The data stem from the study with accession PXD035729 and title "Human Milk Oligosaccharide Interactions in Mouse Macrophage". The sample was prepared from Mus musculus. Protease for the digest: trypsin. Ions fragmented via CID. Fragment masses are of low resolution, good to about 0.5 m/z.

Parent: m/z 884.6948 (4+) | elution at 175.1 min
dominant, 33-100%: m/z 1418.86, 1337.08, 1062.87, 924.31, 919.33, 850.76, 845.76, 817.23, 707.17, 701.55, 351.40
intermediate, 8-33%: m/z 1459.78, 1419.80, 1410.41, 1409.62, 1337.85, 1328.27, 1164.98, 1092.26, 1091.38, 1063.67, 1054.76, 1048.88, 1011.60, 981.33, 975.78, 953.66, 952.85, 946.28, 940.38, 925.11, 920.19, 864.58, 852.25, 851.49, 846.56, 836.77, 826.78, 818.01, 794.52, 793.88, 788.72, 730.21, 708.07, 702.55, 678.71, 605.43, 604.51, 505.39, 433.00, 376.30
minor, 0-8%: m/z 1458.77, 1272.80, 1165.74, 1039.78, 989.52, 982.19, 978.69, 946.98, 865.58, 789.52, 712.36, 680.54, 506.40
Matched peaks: y4^2+ 351.40 | y1 376.30 | y5^2+ 433.00 | y2 505.39 | y2 iso1 506.40 | y3 604.51 | y9^2+ 678.71 | b14^2+ 680.54 | y4 701.55 | y4 iso1 702.55 | y10^2+ 707.17 | b15^2+ 730.21 | b16^2+ 793.88 | y12^2+ 817.23 | y13^2+ 845.76 | b17^2+ 850.76 | y5 864.58 | y5 iso1 865.58 | y14^2+ 919.33 | b18^2+ 924.31 | b19^2+ 952.85 | y15^2+ 975.78 | b20^2+ 981.33 | y16^2+ 1039.78 | b21^2+ 1062.87 | b22^2+ 1091.38 | b23^2+ 1164.98 | b26^2+ 1337.08 | b15 1458.77
Assignment: AFAGDIANQLATDAVQIFGGYGFNTEYPVEK(tmt), 90%
Elemental formula: C159[13C]4H240N37[15N]O50
Mass error: -0.3 ppm
Share of listed intensity explained: 60%
Bonds covered: 15 of 30
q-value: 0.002
Species: Mus musculus
Order taken from the database: A1-A14, N24-E26